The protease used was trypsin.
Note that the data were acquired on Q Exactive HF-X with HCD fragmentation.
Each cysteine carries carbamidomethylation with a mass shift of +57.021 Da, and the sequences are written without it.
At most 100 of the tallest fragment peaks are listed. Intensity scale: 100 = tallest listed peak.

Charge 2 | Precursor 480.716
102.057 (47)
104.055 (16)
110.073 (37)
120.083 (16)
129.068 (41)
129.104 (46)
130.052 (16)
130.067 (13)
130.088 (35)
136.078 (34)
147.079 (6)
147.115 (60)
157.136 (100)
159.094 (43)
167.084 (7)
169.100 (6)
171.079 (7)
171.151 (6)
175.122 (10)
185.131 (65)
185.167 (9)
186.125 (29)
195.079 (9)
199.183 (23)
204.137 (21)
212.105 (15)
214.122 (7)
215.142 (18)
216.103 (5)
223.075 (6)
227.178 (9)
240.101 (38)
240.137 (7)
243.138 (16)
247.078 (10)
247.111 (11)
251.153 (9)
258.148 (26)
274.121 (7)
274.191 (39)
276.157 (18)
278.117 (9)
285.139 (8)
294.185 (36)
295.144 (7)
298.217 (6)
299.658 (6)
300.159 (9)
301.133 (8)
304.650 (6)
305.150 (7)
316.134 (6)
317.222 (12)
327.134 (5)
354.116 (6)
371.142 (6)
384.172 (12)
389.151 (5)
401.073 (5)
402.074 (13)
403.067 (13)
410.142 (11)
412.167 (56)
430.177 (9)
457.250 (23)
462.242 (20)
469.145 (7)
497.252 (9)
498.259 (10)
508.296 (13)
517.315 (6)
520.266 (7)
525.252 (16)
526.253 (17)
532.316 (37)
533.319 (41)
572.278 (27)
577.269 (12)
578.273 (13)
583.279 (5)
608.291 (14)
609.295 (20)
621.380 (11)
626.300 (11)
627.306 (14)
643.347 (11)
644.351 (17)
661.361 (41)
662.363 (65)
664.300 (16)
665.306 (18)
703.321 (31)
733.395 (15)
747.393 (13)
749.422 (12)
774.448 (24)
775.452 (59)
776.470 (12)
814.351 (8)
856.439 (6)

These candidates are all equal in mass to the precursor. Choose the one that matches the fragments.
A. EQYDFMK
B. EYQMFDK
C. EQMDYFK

EQMDYFK, labeled C.

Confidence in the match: near certain
Fragment assignments: 102.057 (a1+) | 104.055 (immonium M) | 120.083 (immonium F) | 129.104 (y1-H2O+) | 130.088 (y1-NH3+) | 136.078 (immonium Y) | 147.115 (y1+) | 240.101 (b2-H2O+) | 294.185 (y2+) | 371.142 (b3-H2O+) | 389.151 (b3+) | 410.142 (internal MDY) | 457.250 (y3+) | 572.278 (y4+) | 703.321 (y5+) | 814.351 (y6-NH3+)
Likely co-fragmented peptide: ALIEGGTLGK, 2+, precursor 479.79. Ions: 185.131 (b2+) | 204.137 (y2+) | 298.217 (b3+) | 317.222 (y3+) | 532.316 (y6+) | 661.361 (y7+) | 774.448 (y8+)